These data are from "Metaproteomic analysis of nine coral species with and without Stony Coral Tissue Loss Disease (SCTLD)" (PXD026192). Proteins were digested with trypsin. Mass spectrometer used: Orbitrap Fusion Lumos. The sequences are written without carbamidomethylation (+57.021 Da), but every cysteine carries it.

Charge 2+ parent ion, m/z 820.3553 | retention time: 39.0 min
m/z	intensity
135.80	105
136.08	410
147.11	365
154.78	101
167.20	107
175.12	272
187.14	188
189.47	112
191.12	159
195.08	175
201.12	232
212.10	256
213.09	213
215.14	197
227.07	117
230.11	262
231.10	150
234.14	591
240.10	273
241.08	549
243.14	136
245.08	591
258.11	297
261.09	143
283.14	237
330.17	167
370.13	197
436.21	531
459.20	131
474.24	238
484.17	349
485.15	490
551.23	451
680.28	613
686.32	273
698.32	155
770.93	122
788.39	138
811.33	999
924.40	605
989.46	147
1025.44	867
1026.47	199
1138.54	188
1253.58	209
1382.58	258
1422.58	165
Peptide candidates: {"QEEDLTLMEDSN[Deamidated]SK": "98%"}
Modified residues: deamidation on N12 | Chemical formula: C65H106N16O31S | Backbone bonds with an ion: 9 of 13 | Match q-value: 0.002
Fragment matches: 1025.44 (y9), 680.28 (y6), 924.40 (y8), 234.14 (y2), 245.08 (internal-ED), 241.08 (b2-NH3), 436.21 (y4), 485.15 (b4-NH3), 551.23 (y5), 147.11 (y1), 484.17 (b4-H2O), 258.11 (b2), 240.10 (b2-H2O), 230.11 (a2), 370.13 (b3-NH3), 215.14 (internal-LT), 1138.54 (y10), 187.14 (internal-LT-CO), 330.17 (internal-DLT), 261.09 (internal-ME), 227.07 (internal-ED-H2O)